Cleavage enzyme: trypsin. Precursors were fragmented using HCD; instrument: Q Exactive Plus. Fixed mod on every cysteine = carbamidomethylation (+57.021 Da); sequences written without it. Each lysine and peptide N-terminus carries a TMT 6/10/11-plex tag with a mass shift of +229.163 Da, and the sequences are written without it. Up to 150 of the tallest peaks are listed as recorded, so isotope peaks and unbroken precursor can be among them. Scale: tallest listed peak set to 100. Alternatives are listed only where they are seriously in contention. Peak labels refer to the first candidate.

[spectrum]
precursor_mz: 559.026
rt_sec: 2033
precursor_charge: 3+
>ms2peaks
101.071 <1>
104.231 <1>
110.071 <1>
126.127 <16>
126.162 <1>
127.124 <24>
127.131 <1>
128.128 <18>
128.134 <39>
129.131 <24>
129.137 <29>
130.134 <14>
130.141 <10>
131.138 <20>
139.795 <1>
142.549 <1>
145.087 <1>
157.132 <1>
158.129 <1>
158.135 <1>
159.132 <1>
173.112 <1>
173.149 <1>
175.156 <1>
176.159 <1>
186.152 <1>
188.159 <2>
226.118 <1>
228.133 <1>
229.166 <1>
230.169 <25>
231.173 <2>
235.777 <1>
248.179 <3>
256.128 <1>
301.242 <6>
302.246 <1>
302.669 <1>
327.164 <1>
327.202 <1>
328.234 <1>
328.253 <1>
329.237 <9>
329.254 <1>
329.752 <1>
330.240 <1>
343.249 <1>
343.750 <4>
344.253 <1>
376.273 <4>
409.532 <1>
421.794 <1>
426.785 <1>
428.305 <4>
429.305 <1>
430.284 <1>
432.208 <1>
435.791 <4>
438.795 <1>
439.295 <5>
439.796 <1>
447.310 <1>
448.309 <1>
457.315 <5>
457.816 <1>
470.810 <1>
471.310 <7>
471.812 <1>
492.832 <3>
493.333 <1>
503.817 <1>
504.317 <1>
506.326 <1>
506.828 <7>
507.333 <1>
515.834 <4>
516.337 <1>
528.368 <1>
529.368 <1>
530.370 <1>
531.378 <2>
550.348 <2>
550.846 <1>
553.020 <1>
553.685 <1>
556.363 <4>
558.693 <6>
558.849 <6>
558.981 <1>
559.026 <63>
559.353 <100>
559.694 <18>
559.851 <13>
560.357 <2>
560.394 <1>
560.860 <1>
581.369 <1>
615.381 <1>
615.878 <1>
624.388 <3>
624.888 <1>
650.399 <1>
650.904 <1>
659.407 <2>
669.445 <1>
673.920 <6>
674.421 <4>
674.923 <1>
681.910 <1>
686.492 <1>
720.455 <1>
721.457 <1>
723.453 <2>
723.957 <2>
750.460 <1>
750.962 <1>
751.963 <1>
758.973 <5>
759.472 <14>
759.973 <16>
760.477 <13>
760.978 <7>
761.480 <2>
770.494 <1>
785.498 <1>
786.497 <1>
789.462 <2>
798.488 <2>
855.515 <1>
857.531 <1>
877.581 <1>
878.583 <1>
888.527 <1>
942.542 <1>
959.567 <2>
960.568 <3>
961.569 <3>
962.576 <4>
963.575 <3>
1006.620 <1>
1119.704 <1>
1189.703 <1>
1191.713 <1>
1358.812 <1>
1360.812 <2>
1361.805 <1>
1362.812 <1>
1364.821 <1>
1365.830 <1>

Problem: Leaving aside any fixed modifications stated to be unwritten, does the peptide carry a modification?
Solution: The answer is no.

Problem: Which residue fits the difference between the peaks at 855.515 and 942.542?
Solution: The interval measures 87.027 and matches serine (S), residue mass 87.032.

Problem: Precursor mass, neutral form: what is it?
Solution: Neutral mass = 3 × (m/z − 1.00728) = 1674.056 Da.

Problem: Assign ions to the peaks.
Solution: parent(3+) at 559.026, tag reporter at 128.134, tag reporter at 129.137, whole tag at 230.169, tag reporter at 129.131, tag reporter at 127.124, tag reporter at 131.138, tag reporter at 128.128, tag reporter at 126.127, tag reporter at 130.134, tag reporter at 130.141, b1 at 329.237, a1 at 301.242, y8(2+) at 673.920, y4(2+) at 439.295, y1 at 376.273, b2 at 428.305, y8(2+) iso1 at 674.421, b3 at 556.363, y7(2+) at 624.388, b5 at 798.488, whole tag iso1 at 231.173, tag reporter at 127.131, y4 at 877.581, y7(2+) iso1 at 624.888, a3 at 528.368, y5(2+) at 503.817, y5 at 1006.620, b4 at 669.445, y7-NH3(2+) at 615.878, parent-H2O(3+) at 553.020, a1 iso1 at 302.246, b1 iso1 at 330.240, b2 iso1 at 429.305, y4 iso1 at 878.583, b6 at 855.515, b8(2+) at 650.399, y8(2+) iso2 at 674.923, b7 at 942.542, y5(2+) iso1 at 504.317, y4(2+) iso1 at 439.796, b8(2+) iso1 at 650.904, y7-H2O(2+) at 615.381, a5 at 770.494, y6 at 1119.704, Imm-Q at 101.071

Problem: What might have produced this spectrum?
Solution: VVQLEGSKK
Confidence in the match: secure

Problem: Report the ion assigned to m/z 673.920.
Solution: For m/z 673.920, the assignment is y8(2+): the last 8 residues (VQLEGSKK), charge 2+.

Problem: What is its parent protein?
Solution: 6-phosphogluconate dehydrogenase, decarboxylating (Pgd, Q9DCD0), residues 309 to 317.

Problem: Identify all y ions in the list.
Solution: y1, y4, y5, y6, y7 and y8.